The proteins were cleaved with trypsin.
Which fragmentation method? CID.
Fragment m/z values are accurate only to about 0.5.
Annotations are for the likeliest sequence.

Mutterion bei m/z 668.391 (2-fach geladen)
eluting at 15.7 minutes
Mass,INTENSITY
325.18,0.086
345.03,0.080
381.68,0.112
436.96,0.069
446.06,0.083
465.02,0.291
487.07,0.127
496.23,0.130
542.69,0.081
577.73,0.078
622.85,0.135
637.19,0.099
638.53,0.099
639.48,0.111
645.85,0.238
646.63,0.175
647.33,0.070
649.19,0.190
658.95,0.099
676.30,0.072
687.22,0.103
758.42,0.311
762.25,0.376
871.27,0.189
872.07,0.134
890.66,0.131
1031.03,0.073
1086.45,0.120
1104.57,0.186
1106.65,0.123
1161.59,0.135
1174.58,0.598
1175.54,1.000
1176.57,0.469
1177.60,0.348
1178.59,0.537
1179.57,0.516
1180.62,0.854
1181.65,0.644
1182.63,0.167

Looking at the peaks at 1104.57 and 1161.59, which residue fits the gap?
Here the gap is 57.02, a match for glycine (G) with its residue mass of 57.02.

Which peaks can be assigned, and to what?
y3 = 345.03 | y4 = 446.06 | y6 = 687.22 | y7 = 758.42 | y8 = 871.27 | b1 = 465.02 | b3 = 649.19 | b4 = 762.25 | b7 = 1104.57 | b8 = 1161.59 | b7-H2O = 1086.45 | a1 = 436.96

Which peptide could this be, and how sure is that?
[iTRAQ8plex]-C[Carbamidomethyl]IAIQTLGR 0.99

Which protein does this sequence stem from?
RNA polymerase II-associated protein RBA50 (RBA50, Q04418), residues 343 to 351.

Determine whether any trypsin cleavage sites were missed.
No missed sites.

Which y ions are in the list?
y3, y4, y6, y7 and y8.